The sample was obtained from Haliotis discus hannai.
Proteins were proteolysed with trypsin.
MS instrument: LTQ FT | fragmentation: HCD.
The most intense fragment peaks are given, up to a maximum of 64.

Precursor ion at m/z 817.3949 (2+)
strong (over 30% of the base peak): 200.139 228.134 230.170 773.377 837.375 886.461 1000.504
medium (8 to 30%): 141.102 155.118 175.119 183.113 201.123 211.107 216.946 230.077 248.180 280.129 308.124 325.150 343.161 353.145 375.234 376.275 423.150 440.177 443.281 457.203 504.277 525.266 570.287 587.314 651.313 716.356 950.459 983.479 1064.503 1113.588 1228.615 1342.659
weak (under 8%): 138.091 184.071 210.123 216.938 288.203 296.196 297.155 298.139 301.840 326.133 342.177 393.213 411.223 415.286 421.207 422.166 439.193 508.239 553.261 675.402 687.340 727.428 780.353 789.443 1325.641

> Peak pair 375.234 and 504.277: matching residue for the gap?
The spacing comes out at 129.043. That corresponds to glutamate (E), residue mass 129.043.

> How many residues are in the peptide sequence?
14 residues long.

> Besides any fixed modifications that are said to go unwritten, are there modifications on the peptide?
Yes (oxidation on M10).

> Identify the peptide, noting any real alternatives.
NLNDLNLGEM(ox)ESLR
Estimated confidence: 99%

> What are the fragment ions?
- 175.119: y1
- 200.139: a2
- 210.123: b2-H2O
- 211.107: b2-NH3
- 228.134: b2
- 288.203: y2
- 325.150: b3-NH3
- 342.177: b3
- 343.161: int LND
- 375.234: y3
- 439.193: b4-H2O
- 440.177: b4-NH3
- 457.203: b4
- 504.277: y4
- 553.261: b5-NH3
- 570.287: b5
- 587.314: y5-CH4SO
- 651.313: y5
- 716.356: y6-CH4SO
- 773.377: y7-CH4SO
- 780.353: y6
- 837.375: y7
- 886.461: y8-CH4SO
- 950.459: y8
- 983.479: b9
- 1000.504: y9-CH4SO
- 1064.503: y9
- 1113.588: y10-CH4SO
- 1228.615: y11-CH4SO
- 1342.659: y12-CH4SO

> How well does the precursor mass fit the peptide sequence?
Theoretical m/z = 817.3961, thus error = -1.5 ppm.

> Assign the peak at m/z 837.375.
That peak, m/z 837.375, is y7: the last 7 residues (GEMESLR), charge 1+.

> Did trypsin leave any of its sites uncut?
There are none.